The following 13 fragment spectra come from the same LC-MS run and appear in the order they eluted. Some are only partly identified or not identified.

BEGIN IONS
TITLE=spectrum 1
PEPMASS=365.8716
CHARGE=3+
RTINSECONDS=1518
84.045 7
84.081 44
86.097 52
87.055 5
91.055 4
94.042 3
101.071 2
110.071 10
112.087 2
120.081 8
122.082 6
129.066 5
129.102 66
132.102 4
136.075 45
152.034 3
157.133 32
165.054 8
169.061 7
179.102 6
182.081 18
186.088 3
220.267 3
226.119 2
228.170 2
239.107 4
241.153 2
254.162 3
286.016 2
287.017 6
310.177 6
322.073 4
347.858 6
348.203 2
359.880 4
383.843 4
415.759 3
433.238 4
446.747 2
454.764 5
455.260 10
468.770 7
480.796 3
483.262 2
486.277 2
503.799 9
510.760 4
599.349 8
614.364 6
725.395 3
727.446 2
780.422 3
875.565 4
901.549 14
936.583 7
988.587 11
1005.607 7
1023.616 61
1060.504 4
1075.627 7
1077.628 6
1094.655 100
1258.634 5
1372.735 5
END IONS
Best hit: unassigned
Precursor neutral mass: 1094.593 Da

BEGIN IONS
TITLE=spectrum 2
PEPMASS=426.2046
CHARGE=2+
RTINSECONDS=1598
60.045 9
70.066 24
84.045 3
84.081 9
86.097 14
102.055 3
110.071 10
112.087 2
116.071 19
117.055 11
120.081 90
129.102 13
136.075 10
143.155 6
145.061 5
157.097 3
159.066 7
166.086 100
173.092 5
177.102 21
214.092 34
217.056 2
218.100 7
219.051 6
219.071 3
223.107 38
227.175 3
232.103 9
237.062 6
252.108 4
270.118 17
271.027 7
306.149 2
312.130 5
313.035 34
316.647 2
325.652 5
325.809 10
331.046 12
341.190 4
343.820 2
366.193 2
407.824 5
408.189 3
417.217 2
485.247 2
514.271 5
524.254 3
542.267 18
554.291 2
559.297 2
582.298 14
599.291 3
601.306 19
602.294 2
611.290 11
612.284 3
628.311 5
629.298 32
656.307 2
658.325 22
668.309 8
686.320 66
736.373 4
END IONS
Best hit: SPRNSGSF (leaning)
Precursor neutral mass: 850.395 Da
Peak annotations:
166.086  y1
341.190  b3
542.267  b5
599.291  b6
686.320  b7
524.254  b5-H2O
668.309  b7-H2O
60.045  a1
157.097  a2
514.271  a5
658.325  a7
145.061  int(SG)
70.066  immonium P
112.087  immonium R-NH3
120.081  immonium F

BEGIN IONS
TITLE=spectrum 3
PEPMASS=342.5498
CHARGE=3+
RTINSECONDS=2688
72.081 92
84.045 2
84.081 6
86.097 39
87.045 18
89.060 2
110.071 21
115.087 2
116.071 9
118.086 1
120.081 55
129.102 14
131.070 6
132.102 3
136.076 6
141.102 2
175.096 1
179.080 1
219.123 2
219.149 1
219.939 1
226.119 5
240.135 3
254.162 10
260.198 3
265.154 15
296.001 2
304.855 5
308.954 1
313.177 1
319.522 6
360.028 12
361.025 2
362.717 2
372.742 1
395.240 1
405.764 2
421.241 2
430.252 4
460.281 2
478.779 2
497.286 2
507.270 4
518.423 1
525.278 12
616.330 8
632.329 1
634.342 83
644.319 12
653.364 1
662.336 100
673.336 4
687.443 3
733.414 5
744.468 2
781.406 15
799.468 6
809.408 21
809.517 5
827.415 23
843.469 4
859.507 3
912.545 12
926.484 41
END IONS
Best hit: LPQKVAEKL (tentative)
Precursor neutral mass: 1024.628 Da
Peak annotations:
132.102  y1
260.198  y2
460.281  y4
687.443  y6
912.545  y8
304.855  y8^3
653.364  int(PQKVAE)
72.081  immonium V
84.045  immonium E-H2O
84.081  immonium K-NH3
86.097  immonium L/I

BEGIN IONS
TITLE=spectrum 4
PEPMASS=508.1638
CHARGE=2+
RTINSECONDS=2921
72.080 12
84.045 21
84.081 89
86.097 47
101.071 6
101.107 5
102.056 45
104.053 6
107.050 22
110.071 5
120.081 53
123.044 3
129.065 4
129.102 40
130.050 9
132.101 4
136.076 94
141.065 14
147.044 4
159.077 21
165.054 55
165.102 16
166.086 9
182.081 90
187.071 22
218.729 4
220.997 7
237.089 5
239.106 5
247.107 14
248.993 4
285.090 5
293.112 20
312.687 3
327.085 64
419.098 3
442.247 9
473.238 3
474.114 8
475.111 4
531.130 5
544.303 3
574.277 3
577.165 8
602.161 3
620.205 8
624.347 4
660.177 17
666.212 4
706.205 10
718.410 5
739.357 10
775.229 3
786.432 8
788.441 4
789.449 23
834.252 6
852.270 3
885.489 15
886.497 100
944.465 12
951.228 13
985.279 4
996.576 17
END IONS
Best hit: unidentified
Precursor neutral mass: 1014.313 Da

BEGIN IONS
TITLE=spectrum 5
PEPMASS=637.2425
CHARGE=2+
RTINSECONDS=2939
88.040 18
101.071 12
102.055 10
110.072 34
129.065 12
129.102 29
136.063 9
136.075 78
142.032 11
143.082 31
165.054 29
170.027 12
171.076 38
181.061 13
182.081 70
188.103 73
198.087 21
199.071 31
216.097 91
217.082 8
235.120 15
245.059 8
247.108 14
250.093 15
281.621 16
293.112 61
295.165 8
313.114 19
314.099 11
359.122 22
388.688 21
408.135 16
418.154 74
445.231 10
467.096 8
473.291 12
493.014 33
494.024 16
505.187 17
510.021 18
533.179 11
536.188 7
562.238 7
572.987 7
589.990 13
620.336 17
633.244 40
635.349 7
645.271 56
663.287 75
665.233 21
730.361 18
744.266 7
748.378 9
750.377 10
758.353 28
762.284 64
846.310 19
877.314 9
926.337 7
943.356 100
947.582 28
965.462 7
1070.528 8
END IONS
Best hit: not identified
Precursor neutral mass: 1272.470 Da

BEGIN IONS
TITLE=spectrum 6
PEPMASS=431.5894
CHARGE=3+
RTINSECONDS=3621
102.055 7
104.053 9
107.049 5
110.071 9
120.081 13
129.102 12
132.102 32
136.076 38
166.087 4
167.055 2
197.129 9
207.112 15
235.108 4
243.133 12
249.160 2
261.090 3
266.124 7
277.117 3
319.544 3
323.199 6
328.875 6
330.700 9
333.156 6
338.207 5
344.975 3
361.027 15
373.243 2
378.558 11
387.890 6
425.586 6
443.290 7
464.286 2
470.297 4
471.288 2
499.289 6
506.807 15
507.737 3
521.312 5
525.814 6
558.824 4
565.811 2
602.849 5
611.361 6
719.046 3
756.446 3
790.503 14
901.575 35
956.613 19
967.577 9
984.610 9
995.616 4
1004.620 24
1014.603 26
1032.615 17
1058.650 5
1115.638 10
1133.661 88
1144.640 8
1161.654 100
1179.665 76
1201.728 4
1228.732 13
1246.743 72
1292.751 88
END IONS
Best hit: AYLRRIKMEL (fairly confident)
Formula: C58H101N17O14S | Precursor neutral mass: 1291.746 Da | Order not fixed by the main ion series: L3-R5, I6-K7
Peak annotations:
132.102  y1
1058.650  y8
611.361  y9^2
235.108  b2
330.700  b5^2
901.575  b7
1032.615  b8
1161.654  b9
243.133  y2-H2O
464.286  y7-H2O^2
521.312  y8-NH3^2
602.849  y9-NH3^2
756.446  b6-NH3
1014.603  b8-H2O
1144.640  b9-NH3
207.112  a2
1004.620  a8
1133.661  a9
425.586  p-H2O^3
1292.751  p
102.055  immonium E
104.053  immonium M
136.076  immonium Y

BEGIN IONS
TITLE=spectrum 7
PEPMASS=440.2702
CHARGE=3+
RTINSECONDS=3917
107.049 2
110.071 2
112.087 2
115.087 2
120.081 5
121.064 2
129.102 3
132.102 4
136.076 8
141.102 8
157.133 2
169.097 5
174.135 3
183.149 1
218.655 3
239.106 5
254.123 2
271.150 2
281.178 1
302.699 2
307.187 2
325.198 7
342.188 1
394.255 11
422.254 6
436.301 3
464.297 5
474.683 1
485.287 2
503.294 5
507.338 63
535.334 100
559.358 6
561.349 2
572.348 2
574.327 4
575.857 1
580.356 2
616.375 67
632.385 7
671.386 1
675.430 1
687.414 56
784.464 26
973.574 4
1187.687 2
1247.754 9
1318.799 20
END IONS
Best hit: APRPLPAGGRLTL (confident)
Formula: C59H103N19O15 | Precursor neutral mass: 1317.789 Da | Order not fixed by the main ion series: G9-R10, L11-T12
Peak annotations:
132.102  y1
559.358  y5
616.375  y6
687.414  y7
784.464  y8
575.857  y11^2
1247.754  y12
169.097  b2
325.198  b3
422.254  b4
535.334  b5
632.385  b6
973.574  b10
1187.687  b12
307.187  b3-H2O
141.102  a2
394.255  a4
507.338  a5
1318.799  p
271.150  int(GGR)
342.188  int(AGGR)
464.297  int(PRPL)
561.349  int(PRPLP)
112.087  immonium R-NH3

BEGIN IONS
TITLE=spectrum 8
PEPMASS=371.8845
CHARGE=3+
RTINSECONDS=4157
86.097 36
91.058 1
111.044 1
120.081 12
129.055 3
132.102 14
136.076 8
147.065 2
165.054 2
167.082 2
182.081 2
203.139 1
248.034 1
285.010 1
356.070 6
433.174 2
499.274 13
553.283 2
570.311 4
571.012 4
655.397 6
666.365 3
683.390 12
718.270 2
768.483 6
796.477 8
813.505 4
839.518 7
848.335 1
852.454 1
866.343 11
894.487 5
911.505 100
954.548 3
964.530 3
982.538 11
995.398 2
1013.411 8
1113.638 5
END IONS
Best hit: RARDAILDAL (fairly confident)
Formula: C47H84N16O15 | Precursor neutral mass: 1112.632 Da | Order not fixed by the main ion series: R1-D4
Peak annotations:
132.102  y1
203.139  y2
499.274  b4
570.311  b5
683.390  b6
796.477  b7
911.505  b8
982.538  b9
553.283  b5-NH3
666.365  b6-NH3
894.487  b8-NH3
964.530  b9-H2O
655.397  a6
768.483  a7
954.548  a9
1113.638  p
86.097  immonium L/I

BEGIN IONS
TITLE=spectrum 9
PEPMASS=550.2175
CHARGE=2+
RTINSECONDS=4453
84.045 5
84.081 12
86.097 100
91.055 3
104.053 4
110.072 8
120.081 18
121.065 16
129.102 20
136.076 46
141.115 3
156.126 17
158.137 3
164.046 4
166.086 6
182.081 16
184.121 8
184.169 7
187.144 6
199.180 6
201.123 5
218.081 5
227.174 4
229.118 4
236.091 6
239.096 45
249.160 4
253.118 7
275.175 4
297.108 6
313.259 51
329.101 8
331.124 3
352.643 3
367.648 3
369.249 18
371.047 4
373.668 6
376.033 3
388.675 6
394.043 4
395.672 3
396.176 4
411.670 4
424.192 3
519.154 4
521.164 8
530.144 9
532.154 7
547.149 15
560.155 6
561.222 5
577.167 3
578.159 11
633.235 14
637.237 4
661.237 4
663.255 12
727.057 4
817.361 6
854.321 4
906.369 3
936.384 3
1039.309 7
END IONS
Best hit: no confident match
Precursor neutral mass: 1098.420 Da

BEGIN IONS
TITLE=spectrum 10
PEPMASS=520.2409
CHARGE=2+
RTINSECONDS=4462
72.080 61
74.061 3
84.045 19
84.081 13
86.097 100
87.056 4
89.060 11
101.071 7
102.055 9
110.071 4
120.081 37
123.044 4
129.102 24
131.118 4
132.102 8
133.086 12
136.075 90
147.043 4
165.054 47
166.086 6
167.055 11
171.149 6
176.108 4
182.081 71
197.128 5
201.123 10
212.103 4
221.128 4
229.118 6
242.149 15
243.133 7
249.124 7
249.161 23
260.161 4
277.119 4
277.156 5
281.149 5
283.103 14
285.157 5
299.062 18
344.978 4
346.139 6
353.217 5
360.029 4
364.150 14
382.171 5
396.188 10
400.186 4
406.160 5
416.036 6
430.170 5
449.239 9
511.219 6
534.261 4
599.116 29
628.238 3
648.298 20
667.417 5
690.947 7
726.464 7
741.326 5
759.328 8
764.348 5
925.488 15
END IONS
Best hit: unidentified
Precursor neutral mass: 1038.467 Da

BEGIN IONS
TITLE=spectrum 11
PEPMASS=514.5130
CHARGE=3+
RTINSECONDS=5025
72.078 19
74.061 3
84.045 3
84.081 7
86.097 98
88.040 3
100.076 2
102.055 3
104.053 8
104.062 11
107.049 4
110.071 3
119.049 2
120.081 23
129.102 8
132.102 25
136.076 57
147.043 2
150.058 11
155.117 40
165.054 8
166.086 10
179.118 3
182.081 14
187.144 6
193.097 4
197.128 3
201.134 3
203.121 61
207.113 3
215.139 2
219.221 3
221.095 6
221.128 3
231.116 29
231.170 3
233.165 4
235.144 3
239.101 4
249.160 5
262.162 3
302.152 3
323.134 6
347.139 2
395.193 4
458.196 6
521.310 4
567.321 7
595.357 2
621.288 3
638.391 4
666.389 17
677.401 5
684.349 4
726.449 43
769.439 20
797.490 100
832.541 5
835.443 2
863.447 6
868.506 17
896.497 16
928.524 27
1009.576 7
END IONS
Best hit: no reliable match
Precursor neutral mass: 1540.517 Da

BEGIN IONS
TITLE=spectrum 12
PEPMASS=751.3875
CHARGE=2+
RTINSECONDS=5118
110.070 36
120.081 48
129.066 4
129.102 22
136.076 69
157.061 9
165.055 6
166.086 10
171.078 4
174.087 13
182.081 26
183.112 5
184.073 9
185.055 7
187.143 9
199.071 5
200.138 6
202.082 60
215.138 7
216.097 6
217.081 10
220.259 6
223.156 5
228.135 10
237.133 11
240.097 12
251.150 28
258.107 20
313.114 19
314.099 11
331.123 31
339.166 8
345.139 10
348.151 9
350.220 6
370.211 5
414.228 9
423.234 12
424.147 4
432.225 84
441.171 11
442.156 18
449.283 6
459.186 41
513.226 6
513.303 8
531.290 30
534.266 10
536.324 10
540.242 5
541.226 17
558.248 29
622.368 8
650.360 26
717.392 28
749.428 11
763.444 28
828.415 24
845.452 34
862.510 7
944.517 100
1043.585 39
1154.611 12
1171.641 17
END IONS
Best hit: NSEQVVQSVVHLY (confident)
Formula: C66H104N18O22 | Precursor neutral mass: 1500.760 Da | Order not fixed by the main ion series: N1-S2, S8-V9, H11-L12
Peak annotations:
182.081  y1
432.225  y3
531.290  y4
717.392  y6
845.452  y7
423.234  y7^2
944.517  y8
1043.585  y9
1171.641  y10
202.082  b2
331.123  b3
459.186  b4
558.248  b5
828.415  y7-NH3
414.228  y7-H2O^2
1154.611  y10-NH3
184.073  b2-H2O
185.055  b2-NH3
313.114  b3-H2O
314.099  b3-NH3
441.171  b4-H2O
442.156  b4-NH3
540.242  b5-H2O
541.226  b5-NH3
174.087  a2
199.071  int(SE-H2O)
200.138  int(QV-CO)
216.097  int(QS)
217.081  int(SE)
223.156  int(HL-CO)
228.135  int(QV)
237.133  int(VH)
240.097  int(EQ-H2O)
251.150  int(HL)
258.107  int(EQ)
345.139  int(SEQ)
350.220  int(VHL)
449.283  int(VVHL)
110.070  immonium H
136.076  immonium Y

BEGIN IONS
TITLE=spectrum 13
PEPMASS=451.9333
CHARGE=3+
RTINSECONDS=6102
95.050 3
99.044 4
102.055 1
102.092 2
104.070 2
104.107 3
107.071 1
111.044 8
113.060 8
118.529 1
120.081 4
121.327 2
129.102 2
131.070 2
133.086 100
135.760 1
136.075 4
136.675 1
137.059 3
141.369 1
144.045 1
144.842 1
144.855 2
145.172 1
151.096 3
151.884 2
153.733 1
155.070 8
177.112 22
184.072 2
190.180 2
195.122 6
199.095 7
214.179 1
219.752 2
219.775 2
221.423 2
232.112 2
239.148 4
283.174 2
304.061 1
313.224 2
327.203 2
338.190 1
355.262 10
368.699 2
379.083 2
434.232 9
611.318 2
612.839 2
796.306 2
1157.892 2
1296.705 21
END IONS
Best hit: no confident match
Precursor neutral mass: 1352.778 Da

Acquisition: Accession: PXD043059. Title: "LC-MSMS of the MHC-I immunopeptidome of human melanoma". Taxon: Homo sapiens. The sample: extract: MHC class I immunoprecipitated peptides. Protease: none. MS/MS acquired on orbitrap.